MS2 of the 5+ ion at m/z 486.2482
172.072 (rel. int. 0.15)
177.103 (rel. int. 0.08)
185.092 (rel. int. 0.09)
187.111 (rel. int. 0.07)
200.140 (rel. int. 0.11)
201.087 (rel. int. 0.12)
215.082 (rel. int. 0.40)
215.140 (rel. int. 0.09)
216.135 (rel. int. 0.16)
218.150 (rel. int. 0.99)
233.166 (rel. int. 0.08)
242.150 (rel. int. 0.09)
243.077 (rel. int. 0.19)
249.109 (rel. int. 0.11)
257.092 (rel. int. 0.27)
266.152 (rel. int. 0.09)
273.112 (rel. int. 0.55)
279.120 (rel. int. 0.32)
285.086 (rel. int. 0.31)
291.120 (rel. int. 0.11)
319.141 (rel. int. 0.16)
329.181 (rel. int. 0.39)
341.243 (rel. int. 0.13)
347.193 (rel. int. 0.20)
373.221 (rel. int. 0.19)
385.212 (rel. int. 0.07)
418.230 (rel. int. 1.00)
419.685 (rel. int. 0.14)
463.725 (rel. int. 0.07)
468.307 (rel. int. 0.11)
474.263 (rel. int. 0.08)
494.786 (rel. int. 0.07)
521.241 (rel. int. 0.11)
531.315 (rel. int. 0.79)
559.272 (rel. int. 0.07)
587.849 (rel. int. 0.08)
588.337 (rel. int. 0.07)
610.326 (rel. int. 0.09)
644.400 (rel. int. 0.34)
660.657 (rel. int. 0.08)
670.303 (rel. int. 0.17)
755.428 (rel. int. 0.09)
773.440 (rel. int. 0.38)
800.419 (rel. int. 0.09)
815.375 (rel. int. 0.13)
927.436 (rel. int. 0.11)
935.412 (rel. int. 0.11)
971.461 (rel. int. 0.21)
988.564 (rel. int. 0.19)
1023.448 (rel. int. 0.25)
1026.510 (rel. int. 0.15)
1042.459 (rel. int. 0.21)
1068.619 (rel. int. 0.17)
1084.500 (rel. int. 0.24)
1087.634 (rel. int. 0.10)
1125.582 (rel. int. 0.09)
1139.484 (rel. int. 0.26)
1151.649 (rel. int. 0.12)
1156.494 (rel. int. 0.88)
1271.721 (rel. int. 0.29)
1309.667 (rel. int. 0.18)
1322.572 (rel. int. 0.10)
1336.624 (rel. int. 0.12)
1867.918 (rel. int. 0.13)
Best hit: NGFIQSLKDDPSVSKEILAEAK plus a calcium ion in place of two protons (+37.947 Da), site not determined
Chance of being right: 0.90
From protein: Immunoglobulin G-binding protein A (spa, P38507)
Protein positions: 297-318
Protein's organism: Staphylococcus aureus
Precursor neutral mass: 2426.205 Da
Fragment assignments:
mz,ion
418.230,y4
218.150,y2
1156.494,b10
531.315,y5
329.181,y3-H2O
773.440,y7
644.400,y6
1271.721,y12
1023.448,b9-H2O
347.193,y3
988.564,y9
216.135,int SK
319.141,b3
172.072,b2
1867.918,y17
201.087,int AE
200.140,y2-H2O
521.241,b9 2+
1087.634,y10
1322.572,b12-H2O
755.428,y7-H2O
185.092,int PS
242.150,int IQ
494.786,y9 2+

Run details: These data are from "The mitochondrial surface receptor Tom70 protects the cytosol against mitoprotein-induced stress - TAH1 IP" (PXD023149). The sample derives from Saccharomyces cerevisiae. Recorded for this sample: material: cell lysate; extract: GFP-Trap immunoprecipitate. Cleaved with trypsin. Tandem mass spectra were obtained on Q Exactive HF. These are deconvoluted peaks, so an ion of higher charge, the precursor included, can appear at its 1+ m/z.